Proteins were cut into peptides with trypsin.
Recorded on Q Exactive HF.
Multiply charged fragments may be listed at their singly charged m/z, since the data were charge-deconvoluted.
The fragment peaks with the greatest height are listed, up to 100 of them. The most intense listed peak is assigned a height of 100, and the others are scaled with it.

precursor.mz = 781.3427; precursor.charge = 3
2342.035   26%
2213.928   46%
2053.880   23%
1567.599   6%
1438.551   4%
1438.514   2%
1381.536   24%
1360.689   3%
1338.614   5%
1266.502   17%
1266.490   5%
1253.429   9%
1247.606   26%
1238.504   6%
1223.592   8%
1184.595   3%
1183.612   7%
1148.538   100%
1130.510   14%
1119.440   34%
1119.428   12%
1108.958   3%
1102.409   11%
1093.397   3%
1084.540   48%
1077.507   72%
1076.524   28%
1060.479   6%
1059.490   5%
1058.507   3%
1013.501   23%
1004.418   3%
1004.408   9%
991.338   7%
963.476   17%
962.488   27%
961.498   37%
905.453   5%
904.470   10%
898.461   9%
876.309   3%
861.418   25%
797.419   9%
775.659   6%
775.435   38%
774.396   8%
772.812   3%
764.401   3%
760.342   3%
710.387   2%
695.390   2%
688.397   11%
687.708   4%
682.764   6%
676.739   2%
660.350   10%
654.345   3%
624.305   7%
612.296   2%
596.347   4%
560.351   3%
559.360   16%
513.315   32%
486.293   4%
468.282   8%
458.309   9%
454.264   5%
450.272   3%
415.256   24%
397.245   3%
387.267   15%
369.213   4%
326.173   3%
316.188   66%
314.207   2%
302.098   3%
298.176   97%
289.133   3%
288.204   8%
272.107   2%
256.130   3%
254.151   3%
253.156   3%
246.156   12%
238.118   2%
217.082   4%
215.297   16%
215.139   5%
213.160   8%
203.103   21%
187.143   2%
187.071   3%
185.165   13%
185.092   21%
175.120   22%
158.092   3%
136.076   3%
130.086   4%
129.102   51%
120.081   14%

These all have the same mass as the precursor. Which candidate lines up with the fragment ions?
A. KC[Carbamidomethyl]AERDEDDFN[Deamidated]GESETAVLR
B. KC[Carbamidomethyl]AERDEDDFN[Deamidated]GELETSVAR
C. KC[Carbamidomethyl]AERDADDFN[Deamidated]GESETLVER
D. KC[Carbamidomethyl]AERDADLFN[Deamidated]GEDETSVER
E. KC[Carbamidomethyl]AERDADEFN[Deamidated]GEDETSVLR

A
The number of matched b and y ions is 23 for A, 19 for B, 6 for C, 6 for D and 7 for E.

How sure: 99%
Fragment ions:
120.081,F immonium
158.092,y1-NH3
175.120,y1
272.107,b2-NH3
288.204,y2
289.133,b2
302.098,N[Deamidated]GE internal
387.267,y3
458.309,y4
559.360,y5
612.296,y11++
682.764,b11-NH3++
688.397,y6
760.342,b6
775.435,y7
775.659,precursor-NH3+++
904.470,y8
961.498,y9
1004.408,b8
1058.507,y10-H2O
1059.490,y10-NH3
1076.524,y10
1102.409,b9-NH3
1119.440,b9
1223.592,y11
1238.504,a10
1266.502,b10
1338.614,y12
1381.536,b11
1438.551,b12
1567.599,b13
2053.880,y18
2213.928,y19
2342.035,precursor